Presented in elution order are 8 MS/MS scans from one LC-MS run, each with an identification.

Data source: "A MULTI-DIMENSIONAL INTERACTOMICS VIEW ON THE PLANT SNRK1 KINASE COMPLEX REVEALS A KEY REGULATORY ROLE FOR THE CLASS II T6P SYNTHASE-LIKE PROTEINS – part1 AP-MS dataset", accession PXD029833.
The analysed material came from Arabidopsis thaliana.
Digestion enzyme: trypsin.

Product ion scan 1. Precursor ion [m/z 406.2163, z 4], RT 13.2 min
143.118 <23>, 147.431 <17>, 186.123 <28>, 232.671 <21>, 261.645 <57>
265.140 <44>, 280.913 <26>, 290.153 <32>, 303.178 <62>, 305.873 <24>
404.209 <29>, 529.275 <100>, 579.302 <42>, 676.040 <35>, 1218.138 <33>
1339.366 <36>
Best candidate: RVEHGIDTGKPEQR, probability 0.90
PTMs: none
Assigned peaks: 186.123 internal GK, 261.645 b4++, 265.140 y4++, 290.153 b5++, 303.178 y2, 404.209 b7++, 529.275 y4, 579.302 b5

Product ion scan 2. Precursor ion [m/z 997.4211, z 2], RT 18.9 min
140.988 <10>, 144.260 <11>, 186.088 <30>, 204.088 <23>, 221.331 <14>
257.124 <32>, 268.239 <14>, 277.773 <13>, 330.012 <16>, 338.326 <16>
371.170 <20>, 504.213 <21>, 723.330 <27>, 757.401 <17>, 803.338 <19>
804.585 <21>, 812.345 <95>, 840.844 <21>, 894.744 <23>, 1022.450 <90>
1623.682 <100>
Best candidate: NAANPSSDNTPSDSGDVMSK, probability 0.90
PTMs: none
Assigned peaks: 186.088 b2, 257.124 b3, 371.170 b4, 723.330 y7, 803.338 y16-H2O++, 812.345 y16++, 1022.450 y10, 1623.682 y16

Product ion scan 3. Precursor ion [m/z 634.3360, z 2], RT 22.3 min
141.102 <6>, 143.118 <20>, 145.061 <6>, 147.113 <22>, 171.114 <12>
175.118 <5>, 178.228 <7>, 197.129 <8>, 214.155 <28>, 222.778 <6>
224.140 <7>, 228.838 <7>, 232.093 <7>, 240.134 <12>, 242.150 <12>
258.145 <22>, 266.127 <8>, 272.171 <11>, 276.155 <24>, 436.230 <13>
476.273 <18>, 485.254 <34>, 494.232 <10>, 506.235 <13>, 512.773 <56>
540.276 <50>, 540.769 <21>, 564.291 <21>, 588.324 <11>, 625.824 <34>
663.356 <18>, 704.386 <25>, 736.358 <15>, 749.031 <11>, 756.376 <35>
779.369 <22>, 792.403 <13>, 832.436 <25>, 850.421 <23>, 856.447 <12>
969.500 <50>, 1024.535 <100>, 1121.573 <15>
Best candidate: GLQHQVESLEK, probability 0.99
PTMs: none
Assigned peaks: 143.118 a2, 147.113 y1, 171.114 b2, 214.155 internal LQ-CO, 242.150 internal LQ, 258.145 y2-H2O, 266.127 internal QH, 276.155 y2, 436.230 b4, 476.273 y4, 485.254 y8++, 540.276 y9-H2O++, 540.769 y9-NH3++, 564.291 b5, 625.824 prec-NH3++, 663.356 b6, 704.386 y6, 792.403 b7, 832.436 y7, 969.500 y8, 1121.573 b10

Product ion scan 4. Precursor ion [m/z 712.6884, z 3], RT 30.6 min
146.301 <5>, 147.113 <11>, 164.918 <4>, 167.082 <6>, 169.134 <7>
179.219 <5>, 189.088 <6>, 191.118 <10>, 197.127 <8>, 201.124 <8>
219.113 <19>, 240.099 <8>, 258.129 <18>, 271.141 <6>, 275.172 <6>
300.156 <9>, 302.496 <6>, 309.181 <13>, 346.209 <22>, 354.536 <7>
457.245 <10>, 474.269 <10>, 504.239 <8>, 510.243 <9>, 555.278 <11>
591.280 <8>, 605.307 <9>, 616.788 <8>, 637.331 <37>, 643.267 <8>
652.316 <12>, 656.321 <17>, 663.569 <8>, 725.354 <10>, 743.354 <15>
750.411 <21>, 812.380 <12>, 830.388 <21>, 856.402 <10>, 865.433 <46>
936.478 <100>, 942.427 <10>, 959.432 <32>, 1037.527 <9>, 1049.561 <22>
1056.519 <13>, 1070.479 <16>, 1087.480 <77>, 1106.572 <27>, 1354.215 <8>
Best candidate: KPEEATSSEQIADLYQAQK, probability 0.99
PTMs: none
Assigned peaks: 147.113 y1, 189.088 internal TS, 275.172 y2, 300.156 internal IAD, 346.209 y3, 457.245 y4-NH3, 474.269 y4, 555.278 b5, 637.331 y5, 656.321 b6, 725.354 b7-H2O, 743.354 b7, 750.411 y6, 812.380 b8-H2O, 830.388 b8, 865.433 y7, 936.478 y8, 959.432 b9, 1049.561 y9, 1087.480 b10

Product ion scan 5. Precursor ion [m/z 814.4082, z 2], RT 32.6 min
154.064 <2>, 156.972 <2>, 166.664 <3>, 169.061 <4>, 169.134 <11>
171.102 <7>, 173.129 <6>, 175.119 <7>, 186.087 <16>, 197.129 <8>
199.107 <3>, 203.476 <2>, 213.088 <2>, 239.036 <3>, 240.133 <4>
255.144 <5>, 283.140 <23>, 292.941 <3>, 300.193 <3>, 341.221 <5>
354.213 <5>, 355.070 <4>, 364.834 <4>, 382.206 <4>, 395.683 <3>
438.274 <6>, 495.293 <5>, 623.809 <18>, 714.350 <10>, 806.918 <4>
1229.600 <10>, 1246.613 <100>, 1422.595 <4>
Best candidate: ANPVPSFYQEGPPPK, probability 0.90
PTMs: none
Assigned peaks: 169.061 b2-NH3, 169.134 internal PV-CO, 186.087 b2, 197.129 internal PV, 255.144 a3, 283.140 b3, 341.221 y3, 354.213 a4, 382.206 b4, 438.274 y4, 495.293 y5, 623.809 y11++, 1246.613 y11

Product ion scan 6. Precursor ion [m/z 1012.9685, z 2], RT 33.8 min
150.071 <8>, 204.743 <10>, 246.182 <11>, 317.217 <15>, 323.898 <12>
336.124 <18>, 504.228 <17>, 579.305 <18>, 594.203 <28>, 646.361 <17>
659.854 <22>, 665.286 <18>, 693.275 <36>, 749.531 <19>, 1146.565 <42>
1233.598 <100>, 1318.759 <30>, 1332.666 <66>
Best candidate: DGYEEVVSGTQEGEDLAVK, probability 0.90
PTMs: none
Assigned peaks: 246.182 y2, 317.217 y3, 336.124 b3, 594.203 b5, 693.275 b6, 1146.565 y11, 1233.598 y12, 1332.666 y13

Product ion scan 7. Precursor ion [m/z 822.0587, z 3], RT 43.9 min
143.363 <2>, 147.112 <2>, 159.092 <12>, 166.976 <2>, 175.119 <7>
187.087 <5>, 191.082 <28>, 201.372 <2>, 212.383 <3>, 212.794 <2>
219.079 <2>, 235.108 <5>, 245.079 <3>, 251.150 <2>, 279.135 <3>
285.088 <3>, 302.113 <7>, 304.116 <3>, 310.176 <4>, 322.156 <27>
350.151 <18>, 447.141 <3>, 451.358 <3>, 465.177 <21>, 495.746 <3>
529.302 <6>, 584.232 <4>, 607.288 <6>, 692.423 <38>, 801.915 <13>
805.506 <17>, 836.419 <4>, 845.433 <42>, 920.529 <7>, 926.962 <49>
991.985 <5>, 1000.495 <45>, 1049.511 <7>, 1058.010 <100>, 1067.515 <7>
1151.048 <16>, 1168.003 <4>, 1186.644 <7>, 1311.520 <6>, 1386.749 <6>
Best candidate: YWDFYSSESLEHDLPGHLLR, probability 0.99
PTMs: none
Assigned peaks: 159.092 imm. W, 175.119 y1, 251.150 internal HL, 302.113 internal WD, 304.116 internal SSE, 322.156 a2, 350.151 b2, 465.177 b3, 529.302 y9++, 692.423 y6, 801.915 y14++, 805.506 y7, 836.419 y15-H2O++, 845.433 y15++, 920.529 y8, 926.962 y16++, 991.985 y17-NH3++, 1000.495 y17++, 1049.511 y18-NH3++, 1058.010 y18++, 1151.048 y19++, 1186.644 y10, 1386.749 y12

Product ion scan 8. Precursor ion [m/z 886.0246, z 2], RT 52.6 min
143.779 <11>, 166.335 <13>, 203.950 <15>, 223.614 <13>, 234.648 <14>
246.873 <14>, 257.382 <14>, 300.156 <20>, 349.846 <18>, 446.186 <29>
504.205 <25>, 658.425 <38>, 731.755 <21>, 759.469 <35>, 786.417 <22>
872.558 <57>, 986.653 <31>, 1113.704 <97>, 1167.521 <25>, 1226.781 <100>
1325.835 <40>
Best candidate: TSAADVLQLLTGSLLLR, probability 0.90
PTMs: none
Assigned peaks: 446.186 b5, 658.425 y6, 759.469 y7, 872.558 y8, 1113.704 y10, 1226.781 y11, 1325.835 y12